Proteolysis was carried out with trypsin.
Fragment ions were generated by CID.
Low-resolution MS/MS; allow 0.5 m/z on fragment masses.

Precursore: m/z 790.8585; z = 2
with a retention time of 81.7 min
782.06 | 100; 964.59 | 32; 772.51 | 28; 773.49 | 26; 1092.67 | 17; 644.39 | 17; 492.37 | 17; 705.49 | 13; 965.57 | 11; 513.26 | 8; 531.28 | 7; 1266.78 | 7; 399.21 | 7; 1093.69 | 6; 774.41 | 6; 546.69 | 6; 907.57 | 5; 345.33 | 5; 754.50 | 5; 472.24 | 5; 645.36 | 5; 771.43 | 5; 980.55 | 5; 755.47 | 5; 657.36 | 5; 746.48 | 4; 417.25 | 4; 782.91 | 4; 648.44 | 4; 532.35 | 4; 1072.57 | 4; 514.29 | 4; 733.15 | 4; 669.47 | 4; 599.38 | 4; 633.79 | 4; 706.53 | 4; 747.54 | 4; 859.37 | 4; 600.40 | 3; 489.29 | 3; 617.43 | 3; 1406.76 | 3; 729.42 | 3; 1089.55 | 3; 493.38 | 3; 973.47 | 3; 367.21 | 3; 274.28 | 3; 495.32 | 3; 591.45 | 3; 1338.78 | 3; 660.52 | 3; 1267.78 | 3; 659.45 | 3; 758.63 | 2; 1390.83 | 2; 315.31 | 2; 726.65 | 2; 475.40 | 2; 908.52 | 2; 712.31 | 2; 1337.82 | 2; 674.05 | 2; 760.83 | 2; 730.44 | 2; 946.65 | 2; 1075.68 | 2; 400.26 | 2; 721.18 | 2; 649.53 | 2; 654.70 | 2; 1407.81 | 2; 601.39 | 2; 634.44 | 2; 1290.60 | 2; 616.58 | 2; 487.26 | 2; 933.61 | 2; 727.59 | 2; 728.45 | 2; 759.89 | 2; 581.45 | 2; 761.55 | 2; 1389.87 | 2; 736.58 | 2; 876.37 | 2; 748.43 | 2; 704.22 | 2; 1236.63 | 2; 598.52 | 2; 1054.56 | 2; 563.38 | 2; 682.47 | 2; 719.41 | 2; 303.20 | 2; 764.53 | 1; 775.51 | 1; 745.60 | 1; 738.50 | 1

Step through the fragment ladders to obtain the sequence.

Charge 2+ and m/z 790.8585 put the neutral mass of the precursor at 1579.702 Da.

With water plus a proton (19.018) as the starting point, the y ladder from the C-terminus reads:
y2 274.28: +255.26 = a gap that could be R + V
y3 345.33: +71.05 = A
y4 492.37: +147.04 = F
y5 591.45: +99.08 = V
y6 648.44: +56.99 = G
y7 705.49: +57.05 = G
y9 907.57: +202.08 = a gap that could be A + M, or D + S, or T + T
y10 964.59: +57.02 = G
y11 1092.67: +128.08 = K/Q
y? 1266.78: +174.11 = perhaps S + S
y? 1337.82: +71.04 = A
Last y ion to MH+: 242.89 = a gap that could be D + K/Q, or E + N, or G + W, or R + S

b series read N-terminus first; origin at a proton (1.007):
b? 315.31: +314.30 = a gap that could be K/Q + W
b? 489.29: +173.98 = perhaps S + S
b? 617.43: +128.14 = K/Q
b? 876.37: +258.94 = a gap that could be C(+57.02) + V, or K/Q + M
b? 1089.55: +213.18 = a gap that could be G + R, or N + V
b? 1236.63: +147.08 = F
b? 1406.76: +170.13 = a gap that could be A + V, or G + L/I
(MH+ - H2O) less the final b ion: 155.94 = R

Across the two ladders, b 1406.76 to the complement of y 274.28: 99.32 = V

Together the steps give [gap 242.89]A[gap 173.98](K/Q)G[gap 202.08]GGVFAVR, with each open stretch written as its mass.

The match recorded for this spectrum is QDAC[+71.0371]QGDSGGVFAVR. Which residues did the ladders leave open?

QD weighs 243.086, for the gap of 242.89.
C[+71.0371] weighs 174.046, for the gap of 173.98.
DS weighs 202.059, for the gap of 202.08.
Whole peptide: calculated 1579.705 Da, measured 1579.702.

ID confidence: very likely, 90%
Ion assignments: 274.28 [y2] | 315.31 [b3] | 345.33 [y3] | 472.24 [b4-NH3] | 475.40 [y4-NH3] | 489.29 [b4] | 492.37 [y4] | 493.38 [y4 M+1] | 591.45 [y5] | 599.38 [b5-H2O] | 617.43 [b5] | 648.44 [y6] | 649.53 [y6 M+1] | 657.36 [b6-NH3] | 669.47 [y13^2] | 705.49 [y7] | 706.53 [y7 M+1] | 771.43 [b7-H2O] | 782.06 [precursor-H2O^2] | 859.37 [b8-NH3] | 876.37 [b8] | 907.57 [y9] | 908.52 [y9 M+1] | 946.65 [y10-H2O] | 964.59 [y10] | 965.57 [y10 M+1] | 973.47 [b10-NH3] | 1072.57 [b11-NH3] | 1075.68 [y11-NH3] | 1089.55 [b11] | 1092.67 [y11] | 1093.69 [y11 M+1] | 1236.63 [b12] | 1266.78 [y12] | 1267.78 [y12 M+1] | 1337.82 [y13] | 1406.76 [b14] | 1407.81 [b14 M+1]